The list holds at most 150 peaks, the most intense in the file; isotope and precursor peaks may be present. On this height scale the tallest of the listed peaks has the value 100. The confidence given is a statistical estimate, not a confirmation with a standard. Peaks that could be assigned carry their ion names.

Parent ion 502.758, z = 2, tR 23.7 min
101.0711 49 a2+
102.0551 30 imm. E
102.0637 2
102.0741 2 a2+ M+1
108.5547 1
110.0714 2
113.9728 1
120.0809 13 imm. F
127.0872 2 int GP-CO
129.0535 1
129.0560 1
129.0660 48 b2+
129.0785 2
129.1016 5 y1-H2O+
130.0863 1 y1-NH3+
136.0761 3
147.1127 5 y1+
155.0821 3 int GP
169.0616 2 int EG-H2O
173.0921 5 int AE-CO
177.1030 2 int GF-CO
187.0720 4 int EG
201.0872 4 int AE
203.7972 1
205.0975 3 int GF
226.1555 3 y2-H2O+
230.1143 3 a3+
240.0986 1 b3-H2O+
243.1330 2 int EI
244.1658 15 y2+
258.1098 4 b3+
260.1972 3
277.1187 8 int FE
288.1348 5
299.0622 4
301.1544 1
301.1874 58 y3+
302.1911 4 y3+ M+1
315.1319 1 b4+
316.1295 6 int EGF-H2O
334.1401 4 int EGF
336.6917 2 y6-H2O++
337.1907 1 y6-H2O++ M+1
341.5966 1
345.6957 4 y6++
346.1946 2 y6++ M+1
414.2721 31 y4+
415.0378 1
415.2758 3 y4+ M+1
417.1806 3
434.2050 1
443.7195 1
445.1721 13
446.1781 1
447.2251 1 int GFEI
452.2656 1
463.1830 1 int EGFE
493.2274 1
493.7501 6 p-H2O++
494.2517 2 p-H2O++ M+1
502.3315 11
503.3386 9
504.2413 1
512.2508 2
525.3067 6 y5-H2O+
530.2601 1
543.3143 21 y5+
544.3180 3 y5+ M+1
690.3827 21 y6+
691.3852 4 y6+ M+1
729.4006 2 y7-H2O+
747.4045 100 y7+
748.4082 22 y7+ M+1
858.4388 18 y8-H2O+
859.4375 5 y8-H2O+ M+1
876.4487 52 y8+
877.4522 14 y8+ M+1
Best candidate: GAEGFEIGPK [0.99]
Chemical formula: C45H69N11O15 | Monoisotopic mass: 1003.4975 Da | Matched intensity: 89% | Bonds covered: 8 of 9 | Protein match: Cyclohex-1-ene-1-carbonyl-CoA dehydrogenase (Celly_2036, F0RDU7) | Taxon: Cellulophaga lytica | Neutral mass: 1003.501 Da

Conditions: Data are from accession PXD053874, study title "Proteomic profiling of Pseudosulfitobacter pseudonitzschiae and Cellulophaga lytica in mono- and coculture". Organisms in this study: Cellulophaga lytica and Pseudosulfitobacter pseudonitzschiae. Recorded for this sample: material: cells from agar colonies; medium: RMAR agar (1.2% agar). Peptides were produced with trypsin as the protease. The measurements used Orbitrap Exploris 480 as the mass spectrometer and HCD for fragmentation.